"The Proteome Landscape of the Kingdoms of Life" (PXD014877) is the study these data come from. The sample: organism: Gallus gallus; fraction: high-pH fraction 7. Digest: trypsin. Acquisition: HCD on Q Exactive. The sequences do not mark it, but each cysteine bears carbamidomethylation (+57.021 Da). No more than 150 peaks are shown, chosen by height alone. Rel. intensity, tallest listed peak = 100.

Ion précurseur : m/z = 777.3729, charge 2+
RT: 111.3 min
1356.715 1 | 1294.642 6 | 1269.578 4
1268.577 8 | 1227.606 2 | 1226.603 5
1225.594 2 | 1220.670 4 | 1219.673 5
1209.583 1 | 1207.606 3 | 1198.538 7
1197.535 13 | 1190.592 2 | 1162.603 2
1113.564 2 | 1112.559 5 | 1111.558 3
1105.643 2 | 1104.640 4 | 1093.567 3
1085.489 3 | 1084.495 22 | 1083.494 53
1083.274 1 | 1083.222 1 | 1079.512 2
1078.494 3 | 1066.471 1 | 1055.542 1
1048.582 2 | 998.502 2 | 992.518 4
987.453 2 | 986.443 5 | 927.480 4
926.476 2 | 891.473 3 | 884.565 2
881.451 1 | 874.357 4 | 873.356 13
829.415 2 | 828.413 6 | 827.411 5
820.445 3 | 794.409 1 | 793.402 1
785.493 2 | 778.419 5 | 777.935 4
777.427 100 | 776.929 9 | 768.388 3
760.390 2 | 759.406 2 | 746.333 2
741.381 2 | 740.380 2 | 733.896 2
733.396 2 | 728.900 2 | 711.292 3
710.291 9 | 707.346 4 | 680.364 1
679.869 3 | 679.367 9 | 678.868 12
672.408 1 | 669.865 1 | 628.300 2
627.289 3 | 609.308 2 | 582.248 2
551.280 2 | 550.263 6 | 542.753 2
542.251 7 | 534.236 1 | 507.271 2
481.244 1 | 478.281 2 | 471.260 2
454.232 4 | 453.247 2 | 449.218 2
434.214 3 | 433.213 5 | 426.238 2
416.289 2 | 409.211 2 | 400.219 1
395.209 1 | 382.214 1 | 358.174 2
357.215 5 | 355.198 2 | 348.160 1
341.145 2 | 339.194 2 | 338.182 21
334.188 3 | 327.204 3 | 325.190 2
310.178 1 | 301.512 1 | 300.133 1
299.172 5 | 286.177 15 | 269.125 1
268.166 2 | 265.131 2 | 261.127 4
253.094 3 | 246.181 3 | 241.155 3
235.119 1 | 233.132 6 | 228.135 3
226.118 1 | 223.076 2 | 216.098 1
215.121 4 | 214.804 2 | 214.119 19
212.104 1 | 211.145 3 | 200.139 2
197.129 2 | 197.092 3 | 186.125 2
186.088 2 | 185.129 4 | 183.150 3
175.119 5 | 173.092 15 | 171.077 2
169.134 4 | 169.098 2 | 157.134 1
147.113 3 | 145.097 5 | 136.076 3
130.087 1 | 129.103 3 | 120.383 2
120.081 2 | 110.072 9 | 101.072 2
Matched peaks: {"136.076": "imm Y", "145.097": "a2", "157.134": "int(AL-28)", "173.092": "b2", "175.119": "y1", "183.150": "int(PL-28)", "185.129": "int(AL)", "186.088": "int(AN)", "211.145": "int(PL)", "212.104": "int(NP)", "268.166": "b3-18", "286.177": "b3", "299.172": "int(LAN)", "325.190": "int(NPL)", "338.182": "y2", "357.215": "b4", "453.247": "b5-18", "454.232": "b5-17", "471.260": "b5", "534.236": "int(PLYC)", "542.251": "y8^2", "542.753": "y8^2 isotope", "550.263": "y4", "551.280": "b6-17", "710.291": "y5", "711.292": "y5 isotope", "873.356": "y6", "874.357": "y6 isotope", "986.443": "y7", "987.453": "y7 isotope", "1066.471": "y8-17", "1083.494": "y8", "1084.495": "y8 isotope", "1085.489": "y8 2nd isotope", "1197.535": "y9", "1198.538": "y9 isotope", "1268.577": "y10", "1269.578": "y10 isotope"}
Candidate sequences:
#1 TALANPLYCPDYR, very high
Calculated mass: 1552.7344 Da | Error: -2.0 ppm | Intensity explained: 39% | Bonds covered: 10 of 12 | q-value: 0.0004